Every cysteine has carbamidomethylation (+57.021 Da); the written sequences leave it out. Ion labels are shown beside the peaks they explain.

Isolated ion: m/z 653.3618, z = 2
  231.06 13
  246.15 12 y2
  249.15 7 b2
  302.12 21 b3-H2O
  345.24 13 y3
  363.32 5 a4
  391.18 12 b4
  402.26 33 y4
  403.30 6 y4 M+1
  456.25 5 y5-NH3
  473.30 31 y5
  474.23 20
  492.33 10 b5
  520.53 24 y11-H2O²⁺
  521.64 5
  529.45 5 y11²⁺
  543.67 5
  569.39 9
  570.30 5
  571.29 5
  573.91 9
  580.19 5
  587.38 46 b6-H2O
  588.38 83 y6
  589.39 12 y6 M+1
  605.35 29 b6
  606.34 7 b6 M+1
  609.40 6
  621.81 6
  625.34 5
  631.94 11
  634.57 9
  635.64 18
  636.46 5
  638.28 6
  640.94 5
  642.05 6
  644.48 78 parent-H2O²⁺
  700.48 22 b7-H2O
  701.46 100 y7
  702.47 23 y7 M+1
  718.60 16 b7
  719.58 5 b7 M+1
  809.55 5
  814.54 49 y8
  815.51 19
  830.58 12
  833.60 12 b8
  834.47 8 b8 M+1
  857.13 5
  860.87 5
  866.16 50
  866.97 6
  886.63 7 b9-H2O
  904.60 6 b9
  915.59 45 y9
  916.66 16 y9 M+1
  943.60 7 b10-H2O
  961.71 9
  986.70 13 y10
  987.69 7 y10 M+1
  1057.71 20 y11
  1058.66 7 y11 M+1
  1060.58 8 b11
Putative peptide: FTAATLLDAGVAR - 99%
Modifications: none
Elemental formula: C58H96N16O18
Precursor mass error: +0.2 ppm
Matched intensity: 75%
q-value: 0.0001
Residues whose order the peaks leave open: F1-T2, A12-R13

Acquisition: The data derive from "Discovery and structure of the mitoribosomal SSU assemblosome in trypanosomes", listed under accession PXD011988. In terms of species, the sample is from Trypanosoma brucei brucei TREU927. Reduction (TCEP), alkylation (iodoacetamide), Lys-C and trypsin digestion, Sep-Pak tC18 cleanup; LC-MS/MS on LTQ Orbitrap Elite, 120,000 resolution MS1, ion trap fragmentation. Sample conditions: strain: TREU927; material: affinity-purified mitoribosomal small subunit assembly intermediate. Digestion was done with trypsin. MS/MS acquired on LTQ Orbitrap Elite. Low-resolution MS/MS; allow 0.5 m/z on fragment masses.